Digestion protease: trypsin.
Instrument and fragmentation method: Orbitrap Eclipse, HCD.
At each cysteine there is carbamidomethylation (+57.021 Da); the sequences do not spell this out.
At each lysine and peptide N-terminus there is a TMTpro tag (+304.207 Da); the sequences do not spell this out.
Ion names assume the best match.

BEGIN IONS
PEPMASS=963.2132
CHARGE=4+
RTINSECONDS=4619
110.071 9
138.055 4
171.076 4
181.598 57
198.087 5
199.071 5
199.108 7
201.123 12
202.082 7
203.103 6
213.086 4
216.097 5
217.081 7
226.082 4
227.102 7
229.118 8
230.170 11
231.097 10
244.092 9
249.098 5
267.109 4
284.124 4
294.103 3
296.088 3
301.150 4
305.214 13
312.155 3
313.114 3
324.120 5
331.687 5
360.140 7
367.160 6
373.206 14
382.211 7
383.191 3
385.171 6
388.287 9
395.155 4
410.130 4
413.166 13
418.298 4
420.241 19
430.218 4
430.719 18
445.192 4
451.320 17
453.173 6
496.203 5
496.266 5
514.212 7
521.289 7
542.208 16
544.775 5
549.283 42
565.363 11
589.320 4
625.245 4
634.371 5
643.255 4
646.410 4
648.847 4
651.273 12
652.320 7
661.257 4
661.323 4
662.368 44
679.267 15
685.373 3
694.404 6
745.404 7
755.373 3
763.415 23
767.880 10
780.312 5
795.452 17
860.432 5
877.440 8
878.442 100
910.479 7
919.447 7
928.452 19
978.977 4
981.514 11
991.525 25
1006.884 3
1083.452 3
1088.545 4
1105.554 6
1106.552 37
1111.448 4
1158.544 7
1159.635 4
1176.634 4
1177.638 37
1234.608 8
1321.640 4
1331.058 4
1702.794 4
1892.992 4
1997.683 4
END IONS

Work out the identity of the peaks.
451.320: y1 +K | 565.363: y2 +N | 694.404: y3 +E | 795.452: y4 +T | 910.479: y5 +D | 981.514: y6 +A | 1177.638: y8 +PV | 589.320: y8²⁺ | 928.452: y14²⁺ | 978.977: y15²⁺ +T | 1158.544: y18²⁺ +TEE | 420.241: b1 +D | 549.283: b2 +E | 662.368: b3 +L | 763.415: b4 +T | 878.442: b5 +D | 991.525: b6 +L | 1106.552: b7 +D | 1234.608: b8 +Q | 1321.640: b9 +S | 1159.635: y8-H2O | 648.847: y9-H2O²⁺ | 919.447: y14-H2O²⁺ | 745.404: b4-H2O | 860.432: b5-H2O | 1088.545: b7-H2O | 521.289: a2 | 634.371: a3 | 198.087: internal QS-H2O | 199.071: internal TD-H2O | 199.108: internal TP | 201.123: internal VT | 202.082: internal SN | 203.103: internal TE-CO | 213.086: internal TE-H2O | 216.097: internal QS | 217.081: internal TD | 227.102: internal PE | 229.118: internal DL | 231.097: internal TE | 244.092: internal DQ | 249.098: internal EH-H2O | 267.109: internal EH | 284.124: internal PEG | 301.150: internal SNV | 360.140: internal TEE | 383.191: internal PVAD | 385.171: internal TPEG | 413.166: internal PEGE | 445.192: internal TDLD | 453.173: internal GEEH | 542.208: internal PEGEE | 679.267: internal PEGEEH | 110.071: immonium H | 305.214: cleaved tag

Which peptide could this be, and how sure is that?
DELTDLDQSNVTEETPEGEEHPVADTENK
Confidence: 0.99

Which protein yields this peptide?
Isoform 2 of SERPINE1 mRNA-binding protein 1 (Serbp1, Q9CY58-2), residues 229 to 257 (not unique: other genes encoding it, 1).

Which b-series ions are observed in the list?
b1, b2, b3, b4, b5, b6, b7, b8 and b9.